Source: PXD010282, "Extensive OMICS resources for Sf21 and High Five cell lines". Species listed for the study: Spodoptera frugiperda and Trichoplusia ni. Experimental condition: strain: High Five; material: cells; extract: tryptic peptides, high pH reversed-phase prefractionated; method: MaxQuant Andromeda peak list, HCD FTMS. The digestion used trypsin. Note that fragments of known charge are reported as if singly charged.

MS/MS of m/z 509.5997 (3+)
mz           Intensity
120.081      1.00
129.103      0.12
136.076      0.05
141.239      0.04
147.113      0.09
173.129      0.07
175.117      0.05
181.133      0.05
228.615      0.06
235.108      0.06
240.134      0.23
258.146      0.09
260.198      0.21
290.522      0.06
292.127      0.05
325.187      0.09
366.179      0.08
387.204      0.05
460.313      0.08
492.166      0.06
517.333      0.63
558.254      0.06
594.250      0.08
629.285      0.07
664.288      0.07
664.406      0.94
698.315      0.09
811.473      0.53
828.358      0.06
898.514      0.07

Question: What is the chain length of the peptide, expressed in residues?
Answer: It has 14 residues.

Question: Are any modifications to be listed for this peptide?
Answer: None to report.

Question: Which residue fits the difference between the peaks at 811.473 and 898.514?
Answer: Delta = 87.041; match: serine (S) (residue mass 87.032).

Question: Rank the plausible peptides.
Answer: EKGENASFFGSLLK 0.99

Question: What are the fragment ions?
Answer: 120.081 is imm F; 129.103 is y1-H2O; 147.113 is y1; 235.108 is int(SF); 240.134 is b2-H2O; 258.146 is b2; 260.198 is y2; 292.127 is int(FGS); 460.313 is y4; 517.333 is y5; 558.254 is b5; 629.285 is b6; 664.406 is y6; 698.315 is b7-H2O; 811.473 is y7; 898.514 is y8

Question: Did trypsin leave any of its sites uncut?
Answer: Yes; the enzyme missed 1, after K2.

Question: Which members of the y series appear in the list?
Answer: y1, y2, y4, y5, y6, y7 and y8.

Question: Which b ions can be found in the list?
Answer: b2, b5 and b6.